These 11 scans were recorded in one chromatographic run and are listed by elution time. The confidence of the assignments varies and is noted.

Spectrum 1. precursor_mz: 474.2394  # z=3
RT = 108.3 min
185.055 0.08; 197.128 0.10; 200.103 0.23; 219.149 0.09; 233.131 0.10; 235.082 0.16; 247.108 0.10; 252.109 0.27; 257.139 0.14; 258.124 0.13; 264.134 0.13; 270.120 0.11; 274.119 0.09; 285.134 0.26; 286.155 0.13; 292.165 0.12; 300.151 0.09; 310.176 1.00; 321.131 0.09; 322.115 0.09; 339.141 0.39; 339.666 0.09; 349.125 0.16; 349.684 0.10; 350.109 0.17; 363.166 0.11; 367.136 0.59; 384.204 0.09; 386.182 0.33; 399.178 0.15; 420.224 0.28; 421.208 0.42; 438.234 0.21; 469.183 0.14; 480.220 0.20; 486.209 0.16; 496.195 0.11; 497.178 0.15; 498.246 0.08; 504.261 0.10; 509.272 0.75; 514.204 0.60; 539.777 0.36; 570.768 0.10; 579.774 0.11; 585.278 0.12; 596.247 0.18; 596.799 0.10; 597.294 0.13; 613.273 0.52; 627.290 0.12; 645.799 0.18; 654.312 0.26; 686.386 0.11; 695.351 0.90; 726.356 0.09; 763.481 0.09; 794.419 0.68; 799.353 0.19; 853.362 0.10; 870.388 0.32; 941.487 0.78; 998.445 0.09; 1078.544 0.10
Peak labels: 200.103 int AQ | 252.109 int NH | 257.139 int HF-CO | 258.124 int WA | 285.134 int HF | 286.155 int VW | 292.165 y2-H2O | 310.176 y2 | 339.666 y5-NH3++ | 363.166 int AQY | 367.136 int N(deam)NH | 384.204 int HFV | 386.182 int WAQ | 399.178 int NHF | 420.224 y3-H2O | 421.208 y3-NH3 | 438.234 y3 | 480.220 b4 | 498.246 int NHFV | 504.261 int FVWA | 509.272 y4 | 514.204 int N(deam)NHF | 539.777 y8++ | 596.799 y9++ | 627.290 b5 | 645.799 y10-NH3++ | 654.312 y10++ | 695.351 y5 | 726.356 b6 | 794.419 y6 | 941.487 y7 | 1078.544 y8
Sequences that fit:
1) LN(deam)NHFVWAQYK: weak, 55%
2) LNN(deam)HFVWAQYK: weak, 45%
From protein: Uncharacterized protein (CT1804, Q8KBI3)
Protein positions: 330-340
Observed mass: 1419.696 Da

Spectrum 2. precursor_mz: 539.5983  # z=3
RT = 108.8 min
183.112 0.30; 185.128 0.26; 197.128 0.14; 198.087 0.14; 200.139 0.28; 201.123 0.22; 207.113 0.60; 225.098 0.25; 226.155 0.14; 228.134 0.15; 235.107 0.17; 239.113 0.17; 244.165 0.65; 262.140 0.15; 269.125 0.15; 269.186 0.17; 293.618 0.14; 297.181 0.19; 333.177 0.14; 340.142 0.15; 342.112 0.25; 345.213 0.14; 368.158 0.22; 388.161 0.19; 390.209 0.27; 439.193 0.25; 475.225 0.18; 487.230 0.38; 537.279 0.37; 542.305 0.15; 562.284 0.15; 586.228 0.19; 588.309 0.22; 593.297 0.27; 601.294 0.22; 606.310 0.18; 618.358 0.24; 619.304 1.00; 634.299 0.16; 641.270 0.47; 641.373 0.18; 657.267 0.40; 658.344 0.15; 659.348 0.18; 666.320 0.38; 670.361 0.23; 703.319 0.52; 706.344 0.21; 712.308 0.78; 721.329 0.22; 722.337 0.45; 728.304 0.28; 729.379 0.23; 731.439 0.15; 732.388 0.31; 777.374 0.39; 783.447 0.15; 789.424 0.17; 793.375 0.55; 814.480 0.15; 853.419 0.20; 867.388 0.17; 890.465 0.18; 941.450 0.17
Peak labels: 225.098 b2 | 262.140 y2 | 333.177 y3 | 388.161 b3 | 487.230 b4 | 562.284 y5 | 601.294 y6-H2O | 619.304 y6 | 634.299 b5 | 703.319 b6-H2O | 721.329 b6 | 722.337 b6 M+1 | 732.388 y7
Sequences that fit:
1) HSYVFSYIGTQADK with an M+1 precursor: very strong, 99%
Cleavages seen: 10 of 13
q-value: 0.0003
From protein: Peptidase, M16 family (CT1548, Q8KC77)
Protein positions: 821-834
Observed mass: 1615.773 Da (M+1 peak)

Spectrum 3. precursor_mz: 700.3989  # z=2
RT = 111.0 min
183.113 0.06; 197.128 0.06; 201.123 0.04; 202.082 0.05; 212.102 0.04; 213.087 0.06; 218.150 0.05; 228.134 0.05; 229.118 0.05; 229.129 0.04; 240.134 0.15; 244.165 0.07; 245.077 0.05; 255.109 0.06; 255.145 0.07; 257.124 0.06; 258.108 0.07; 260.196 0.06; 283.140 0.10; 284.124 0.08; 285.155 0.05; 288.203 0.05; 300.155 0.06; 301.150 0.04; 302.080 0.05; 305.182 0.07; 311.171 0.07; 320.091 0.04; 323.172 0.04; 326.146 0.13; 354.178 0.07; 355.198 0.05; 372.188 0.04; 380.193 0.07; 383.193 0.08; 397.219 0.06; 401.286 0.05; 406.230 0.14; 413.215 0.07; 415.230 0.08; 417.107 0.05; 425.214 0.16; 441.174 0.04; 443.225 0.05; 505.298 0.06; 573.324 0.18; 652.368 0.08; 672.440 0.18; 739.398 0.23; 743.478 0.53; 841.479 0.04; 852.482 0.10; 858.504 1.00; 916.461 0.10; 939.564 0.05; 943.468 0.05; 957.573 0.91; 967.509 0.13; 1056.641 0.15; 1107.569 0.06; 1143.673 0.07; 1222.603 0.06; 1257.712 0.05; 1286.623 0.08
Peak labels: 202.082 int GGS | 229.129 a4 | 257.124 b4 | 288.203 y2 | 301.150 int GGSV | 326.146 b5-H2O | 401.286 y3 | 415.230 a6 | 425.214 b6-H2O | 443.225 b6 | 672.440 y6 | 743.478 y7 | 841.479 y8-NH3 | 858.504 y8 | 939.564 y9-H2O | 957.573 y9 | 1056.641 y10 | 1143.673 y11 | 1257.712 y13
Sequences that fit:
1) AAGGSVVN(deam)AGTIILR: very strong, 99%
Cleavages seen: 9 of 14
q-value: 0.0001
From protein: Large ribosomal subunit protein bL27 (rpmA, Q8KCB7)
Protein positions: 25-39
Observed mass: 1398.783 Da

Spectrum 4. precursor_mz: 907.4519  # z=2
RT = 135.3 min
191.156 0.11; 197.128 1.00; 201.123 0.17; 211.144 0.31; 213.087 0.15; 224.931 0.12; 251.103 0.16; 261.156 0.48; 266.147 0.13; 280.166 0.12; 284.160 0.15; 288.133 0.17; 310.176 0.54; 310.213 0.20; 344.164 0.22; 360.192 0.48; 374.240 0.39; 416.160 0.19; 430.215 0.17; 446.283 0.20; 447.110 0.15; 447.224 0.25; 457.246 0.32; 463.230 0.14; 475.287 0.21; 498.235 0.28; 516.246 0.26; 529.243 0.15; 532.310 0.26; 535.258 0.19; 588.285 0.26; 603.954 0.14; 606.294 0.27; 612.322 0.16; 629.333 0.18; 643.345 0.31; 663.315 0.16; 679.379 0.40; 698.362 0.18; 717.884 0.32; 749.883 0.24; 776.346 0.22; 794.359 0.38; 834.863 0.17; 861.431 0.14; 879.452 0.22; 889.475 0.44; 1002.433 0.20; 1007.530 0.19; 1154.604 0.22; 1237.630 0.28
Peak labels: 201.123 b2 | 310.176 y2 | 457.246 y3 | 643.345 y5 | 1007.530 y9 | 1154.604 y10 | 1237.630 y11-CH4SO
Sequences that fit:
1) ISDPVM(ox)FGHAVSVFYK with an M+1 precursor: moderate, 75%
Observed mass: 1812.889 Da (M+1 peak)

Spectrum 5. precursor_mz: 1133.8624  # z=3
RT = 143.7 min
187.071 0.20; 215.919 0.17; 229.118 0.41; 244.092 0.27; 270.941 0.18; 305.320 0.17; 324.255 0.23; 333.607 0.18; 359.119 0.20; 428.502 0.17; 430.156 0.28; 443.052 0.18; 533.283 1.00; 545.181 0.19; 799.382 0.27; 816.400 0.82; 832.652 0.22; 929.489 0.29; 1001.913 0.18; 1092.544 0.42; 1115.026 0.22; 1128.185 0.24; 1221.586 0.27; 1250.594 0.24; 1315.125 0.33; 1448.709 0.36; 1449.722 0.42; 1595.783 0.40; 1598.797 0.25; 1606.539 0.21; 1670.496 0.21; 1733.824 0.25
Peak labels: 187.071 int DA | 229.118 b2 | 244.092 int NE | 359.119 int DADG | 533.283 y4 | 816.400 y7 | 929.489 y8 | 1092.544 y9 | 1221.586 y10 | 1448.709 y12 | 1449.722 y12 M+1 | 1595.783 y13
Sequences that fit:
1) LDADGADIEGSKNENHHFNLEYLPADNPFR with an M+1 precursor: weak, 40%
2) LDADGADIEGSKNEN(deam)HHFNLEYLPADNPFR: very weak, 25%
3) LDADGADIEGSKN(deam)ENHHFNLEYLPADNPFR: very weak, 20%
From protein: Trigger factor (tig, Q8KB57)
Protein positions: 170-199
Observed mass: 3398.565 Da (M+1 peak)

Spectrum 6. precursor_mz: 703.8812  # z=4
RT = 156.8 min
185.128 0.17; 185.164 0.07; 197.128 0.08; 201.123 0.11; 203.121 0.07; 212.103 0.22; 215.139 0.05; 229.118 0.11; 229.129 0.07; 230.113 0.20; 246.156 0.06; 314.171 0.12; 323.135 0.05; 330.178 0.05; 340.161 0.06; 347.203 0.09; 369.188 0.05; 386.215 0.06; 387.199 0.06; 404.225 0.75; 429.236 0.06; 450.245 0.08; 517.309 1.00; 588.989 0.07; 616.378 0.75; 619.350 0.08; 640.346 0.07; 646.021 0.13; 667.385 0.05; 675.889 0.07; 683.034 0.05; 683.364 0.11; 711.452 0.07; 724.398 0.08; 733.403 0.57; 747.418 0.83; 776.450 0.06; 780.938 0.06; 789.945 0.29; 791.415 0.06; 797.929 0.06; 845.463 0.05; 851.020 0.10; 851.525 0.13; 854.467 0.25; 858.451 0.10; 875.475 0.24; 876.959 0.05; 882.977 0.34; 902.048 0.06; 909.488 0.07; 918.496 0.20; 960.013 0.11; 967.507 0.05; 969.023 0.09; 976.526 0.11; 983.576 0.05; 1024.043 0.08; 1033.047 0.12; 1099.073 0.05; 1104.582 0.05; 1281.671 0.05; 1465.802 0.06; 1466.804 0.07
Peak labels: 185.128 b2 | 201.123 int SI | 212.103 int TQ-H2O | 229.118 int DL | 229.129 y2-NH3 | 230.113 int TQ | 246.156 y2 | 314.171 b3 | 330.178 y3-NH3 | 347.203 y3 | 369.188 int RPD | 386.215 y4-H2O | 387.199 y4-NH3 | 404.225 y4 | 429.236 y8-H2O++ | 517.309 y5 | 588.989 b16+++ | 616.378 y6 | 619.350 b11++ | 675.889 b12++ | 711.452 b6 | 724.398 b13-H2O++ | 733.403 b13++ | 747.418 y7 | 780.938 b14-H2O++ | 789.945 b14++ | 845.463 b15-H2O++ | 854.467 b15++ | 858.451 y8-NH3 | 875.475 y8 | 882.977 b16++ | 909.488 b17-H2O++ | 918.496 b17++ | 960.013 b18-H2O++ | 969.023 b18++ | 976.526 y9 | 1024.043 b19-H2O++ | 1033.047 b19++ | 1104.582 y11 | 1465.802 b13 | 1466.804 b13 M+1
Sequences that fit:
1) IAELKRPDLNSIDLEGATQMVIGTAR with an M+1 precursor: very strong, 99%
Cleavages seen: 17 of 25
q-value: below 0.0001
From protein: Large ribosomal subunit protein uL11 (rplK, Q8KG19)
Protein positions: 108-133
Observed mass: 2811.496 Da (M+1 peak)

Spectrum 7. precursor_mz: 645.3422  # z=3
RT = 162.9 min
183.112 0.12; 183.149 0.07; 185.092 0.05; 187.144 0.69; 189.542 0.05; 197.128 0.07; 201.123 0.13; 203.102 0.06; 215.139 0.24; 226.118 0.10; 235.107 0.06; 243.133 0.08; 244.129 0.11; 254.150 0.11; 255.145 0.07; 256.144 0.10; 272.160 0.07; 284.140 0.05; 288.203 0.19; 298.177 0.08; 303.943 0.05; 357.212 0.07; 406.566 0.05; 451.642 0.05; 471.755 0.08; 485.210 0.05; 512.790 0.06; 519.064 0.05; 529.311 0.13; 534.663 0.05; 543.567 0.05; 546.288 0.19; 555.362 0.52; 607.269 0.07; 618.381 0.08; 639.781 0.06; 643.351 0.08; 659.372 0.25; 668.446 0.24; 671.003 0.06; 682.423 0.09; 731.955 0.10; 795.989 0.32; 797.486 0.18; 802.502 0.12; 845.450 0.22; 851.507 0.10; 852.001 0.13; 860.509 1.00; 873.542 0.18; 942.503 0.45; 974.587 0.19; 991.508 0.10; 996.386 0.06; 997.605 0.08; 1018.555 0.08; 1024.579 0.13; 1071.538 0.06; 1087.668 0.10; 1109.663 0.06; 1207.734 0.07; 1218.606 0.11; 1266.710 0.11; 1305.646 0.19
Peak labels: 183.112 b2-H2O | 201.123 b2 | 254.150 b3-H2O | 272.160 b3 | 288.203 y2 | 357.212 int IDK | 471.755 y7++ | 546.288 y4 | 659.372 y5 | 845.450 y6 | 942.503 y7 | 991.508 b9 | 1071.538 y8 | 1218.606 y9 | 1305.646 y10
Sequences that fit:
1) LSAIDKSFEPWLEELR with an M+1 precursor: very strong, 99%
Cleavages seen: 10 of 15
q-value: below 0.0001
From protein: DNA repair protein RecN (recN, Q8KC12)
Protein positions: 255-270
Observed mass: 1933.005 Da (M+1 peak)

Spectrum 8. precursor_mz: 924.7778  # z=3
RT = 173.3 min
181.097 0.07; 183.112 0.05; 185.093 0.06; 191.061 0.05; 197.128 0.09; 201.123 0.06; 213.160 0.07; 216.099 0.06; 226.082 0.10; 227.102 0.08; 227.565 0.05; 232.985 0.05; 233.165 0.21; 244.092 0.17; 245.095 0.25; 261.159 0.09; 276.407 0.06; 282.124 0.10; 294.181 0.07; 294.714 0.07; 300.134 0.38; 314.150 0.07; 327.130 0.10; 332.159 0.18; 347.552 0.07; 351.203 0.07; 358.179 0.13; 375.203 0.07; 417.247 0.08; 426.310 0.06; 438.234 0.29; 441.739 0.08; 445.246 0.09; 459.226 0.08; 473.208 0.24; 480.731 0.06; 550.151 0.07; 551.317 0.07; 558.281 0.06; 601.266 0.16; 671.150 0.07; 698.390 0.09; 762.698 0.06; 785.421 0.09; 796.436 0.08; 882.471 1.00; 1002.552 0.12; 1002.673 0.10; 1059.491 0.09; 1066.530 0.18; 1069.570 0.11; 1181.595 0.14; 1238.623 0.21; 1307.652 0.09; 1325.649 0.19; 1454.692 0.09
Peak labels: 183.112 int IS-H2O | 185.093 int PS | 201.123 int IS | 216.099 int NE-CO | 226.082 int NE-H2O | 233.165 a2 | 244.092 int NE | 245.095 int PM(ox) | 261.159 b2 | 294.181 y2 | 300.134 int PW(ox) | 314.150 int PSF-H2O | 332.159 int PSF | 351.203 y3 | 358.179 b3-NH3 | 375.203 b3 | 438.234 y4 | 441.739 y8++ | 445.246 int PSFI | 459.226 int TPM(ox)L | 473.208 int PM(ox)LD | 551.317 y5 | 601.266 int PM(ox)LDQ | 698.390 y6 | 785.421 y7 | 882.471 y8 | 1059.491 b9-H2O | 1066.530 y9-H2O | 1181.595 y10 | 1238.623 y11 | 1307.652 y12-H2O | 1325.649 y12 | 1454.692 y13
Sequences that fit:
1) FLNETPM(ox)LDQLESGPW(ox)PSFISGFK: moderate, 70%
Observed mass: 2771.312 Da

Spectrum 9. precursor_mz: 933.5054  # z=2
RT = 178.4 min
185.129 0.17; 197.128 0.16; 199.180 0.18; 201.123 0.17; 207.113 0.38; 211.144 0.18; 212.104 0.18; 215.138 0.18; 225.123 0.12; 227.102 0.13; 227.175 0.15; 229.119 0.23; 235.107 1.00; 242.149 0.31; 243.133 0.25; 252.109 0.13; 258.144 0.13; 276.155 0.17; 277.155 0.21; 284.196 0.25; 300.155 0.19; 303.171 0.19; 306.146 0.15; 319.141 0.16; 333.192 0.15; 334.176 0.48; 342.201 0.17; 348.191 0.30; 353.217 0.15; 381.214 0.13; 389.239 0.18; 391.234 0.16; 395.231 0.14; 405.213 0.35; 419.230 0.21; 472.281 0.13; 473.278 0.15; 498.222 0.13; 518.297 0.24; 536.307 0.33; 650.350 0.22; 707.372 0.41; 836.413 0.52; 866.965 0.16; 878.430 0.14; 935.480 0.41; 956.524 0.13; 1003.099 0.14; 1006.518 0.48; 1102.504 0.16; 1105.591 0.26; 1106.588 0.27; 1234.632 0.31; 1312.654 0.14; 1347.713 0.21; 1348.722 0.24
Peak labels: 185.129 int AL | 199.180 int LL-CO | 201.123 int EV-CO | 207.113 a2 | 215.138 int LE-CO | 225.123 int LE-H2O | 227.175 int LL | 229.119 int EV | 235.107 b2 | 242.149 int AVA | 243.133 int LE | 258.144 y2-H2O | 276.155 y2 | 284.196 int VAL | 300.155 int EVA | 319.141 int GNF | 334.176 b3 | 342.201 int LEV | 389.239 y3 | 405.213 b4 | 518.297 b5 | 536.307 y4 | 650.350 y5 | 707.372 y6 | 836.413 y7 | 935.480 y8 | 1006.518 y9 | 1105.591 y10 | 1106.588 y10 M+1 | 1234.632 y11 | 1347.713 y12 | 1348.722 y12 M+1
Sequences that fit:
1) YAVALLEVAVEGNFLEK with an M+1 precursor: very strong, 99%
Cleavages seen: 14 of 16
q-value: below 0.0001
From protein: ATP synthase subunit delta (atpH, Q8KGF0)
Protein positions: 10-26
Observed mass: 1864.996 Da (M+1 peak)

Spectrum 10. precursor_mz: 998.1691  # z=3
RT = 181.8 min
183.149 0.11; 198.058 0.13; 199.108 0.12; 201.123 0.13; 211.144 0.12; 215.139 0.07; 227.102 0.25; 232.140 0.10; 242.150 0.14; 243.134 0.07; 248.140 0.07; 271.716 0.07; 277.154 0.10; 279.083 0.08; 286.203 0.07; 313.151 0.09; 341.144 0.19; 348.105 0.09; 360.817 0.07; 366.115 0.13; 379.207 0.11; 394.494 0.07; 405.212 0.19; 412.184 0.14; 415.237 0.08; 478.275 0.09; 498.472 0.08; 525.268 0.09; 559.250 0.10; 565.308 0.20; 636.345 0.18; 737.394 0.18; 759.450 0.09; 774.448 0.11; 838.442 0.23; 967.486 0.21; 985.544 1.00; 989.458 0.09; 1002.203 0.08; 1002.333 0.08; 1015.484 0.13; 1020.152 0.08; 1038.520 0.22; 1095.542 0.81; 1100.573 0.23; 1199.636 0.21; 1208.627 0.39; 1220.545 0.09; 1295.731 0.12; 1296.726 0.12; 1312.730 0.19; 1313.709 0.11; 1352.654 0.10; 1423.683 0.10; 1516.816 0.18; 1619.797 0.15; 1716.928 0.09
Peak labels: 232.140 y2 | 242.150 int ALG | 277.154 b2 | 341.144 int PEN | 379.207 y3 | 405.212 b3 | 412.184 int PENA | 478.275 y4 | 525.268 int PENAL | 565.308 y5 | 636.345 y6 | 737.394 y7 | 838.442 y8 | 967.486 y9 | 1015.484 b9 | 1038.520 y10 | 1095.542 y11 | 1208.627 y12 | 1619.797 y16
Sequences that fit:
1) YLQFGFTGTPIFPENALGAETTASVFGR with an M+1 precursor: very strong, 99%
Cleavages seen: 15 of 27
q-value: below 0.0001
From protein: Type I restriction enzyme endonuclease subunit (hsdR, Q8KBB1)
Protein positions: 465-492
Observed mass: 2991.485 Da (M+1 peak)

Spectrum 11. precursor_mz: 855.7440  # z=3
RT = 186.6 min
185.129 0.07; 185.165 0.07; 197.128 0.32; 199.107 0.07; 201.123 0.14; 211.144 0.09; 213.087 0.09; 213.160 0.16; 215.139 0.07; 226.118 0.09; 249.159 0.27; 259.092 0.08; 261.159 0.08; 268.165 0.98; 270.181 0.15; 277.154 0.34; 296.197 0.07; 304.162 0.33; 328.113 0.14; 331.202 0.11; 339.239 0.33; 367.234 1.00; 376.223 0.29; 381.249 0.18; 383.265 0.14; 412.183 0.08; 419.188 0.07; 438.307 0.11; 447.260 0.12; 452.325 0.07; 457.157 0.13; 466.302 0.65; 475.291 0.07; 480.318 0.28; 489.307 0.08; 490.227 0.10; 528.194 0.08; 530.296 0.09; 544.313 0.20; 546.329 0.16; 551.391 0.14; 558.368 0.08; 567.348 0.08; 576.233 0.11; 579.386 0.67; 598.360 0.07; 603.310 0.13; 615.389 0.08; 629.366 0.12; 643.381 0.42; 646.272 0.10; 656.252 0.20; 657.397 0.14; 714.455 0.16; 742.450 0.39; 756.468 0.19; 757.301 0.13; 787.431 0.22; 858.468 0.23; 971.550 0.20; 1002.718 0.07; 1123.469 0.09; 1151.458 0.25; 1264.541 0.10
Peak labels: 304.162 y2 | 419.188 y3 | 490.227 y4 | 576.233 b10++ | 603.310 y5 | 787.431 y7 | 858.468 y8 | 971.550 y9 | 1123.469 a10 | 1151.458 b10 | 1264.541 b11
Sequences that fit:
1) DDSNREEASFIAEEIAALLADER with an M+1 precursor: strong, 90%
Cleavages seen: 9 of 22
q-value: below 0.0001
From protein: DNA helicase, putative (CT1622, Q8KC08)
Protein positions: 1228-1250
Observed mass: 2564.210 Da (M+1 peak)

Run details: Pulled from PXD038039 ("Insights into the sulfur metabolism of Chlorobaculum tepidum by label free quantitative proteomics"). Sample from Chlorobaculum tepidum TLS. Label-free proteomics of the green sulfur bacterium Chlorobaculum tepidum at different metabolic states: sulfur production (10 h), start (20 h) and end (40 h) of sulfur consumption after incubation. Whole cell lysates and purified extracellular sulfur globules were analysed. Conditions of this sample: material: whole cell lysate; time: 20 hours post incubation. Protein digestion was performed with trypsin. Acquired with HCD fragmentation.